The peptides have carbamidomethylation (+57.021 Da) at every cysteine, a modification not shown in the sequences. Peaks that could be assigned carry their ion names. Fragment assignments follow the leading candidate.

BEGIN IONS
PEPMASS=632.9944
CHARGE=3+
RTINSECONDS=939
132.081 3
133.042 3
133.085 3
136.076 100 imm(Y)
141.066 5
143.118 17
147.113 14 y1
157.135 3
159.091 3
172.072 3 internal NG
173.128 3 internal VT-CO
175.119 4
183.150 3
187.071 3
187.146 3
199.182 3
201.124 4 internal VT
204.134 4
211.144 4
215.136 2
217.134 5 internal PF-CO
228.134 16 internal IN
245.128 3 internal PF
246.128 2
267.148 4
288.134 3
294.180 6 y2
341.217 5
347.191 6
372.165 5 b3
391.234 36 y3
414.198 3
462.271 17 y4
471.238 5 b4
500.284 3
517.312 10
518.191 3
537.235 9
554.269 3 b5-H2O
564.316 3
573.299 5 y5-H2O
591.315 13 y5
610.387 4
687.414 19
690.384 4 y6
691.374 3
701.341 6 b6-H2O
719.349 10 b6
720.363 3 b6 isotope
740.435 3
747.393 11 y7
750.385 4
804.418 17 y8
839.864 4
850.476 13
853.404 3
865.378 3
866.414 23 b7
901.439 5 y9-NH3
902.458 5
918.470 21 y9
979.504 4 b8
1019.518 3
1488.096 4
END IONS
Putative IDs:
  YAHVTFFINGGVEAPFK | near certain
Elemental formula: C92H129N21O23; Calculated monoisotopic mass: 1895.9570 Da; Share of listed intensity explained: 65%; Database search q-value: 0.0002; Source protein: 2,3-bisphosphoglycerate-independent phosphoglycerate mutase (gpmI, A0ABD6HJA5); Protein's organism: Helicobacter pylori; Precursor neutral mass: 1895.961 Da; Residues the ladder does not order: Y1-H3, T5-F6

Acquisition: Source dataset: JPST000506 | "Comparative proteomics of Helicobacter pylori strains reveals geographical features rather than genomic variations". Sample details: organism: Helicobacter pylori. The proteins underwent trypsin digestion.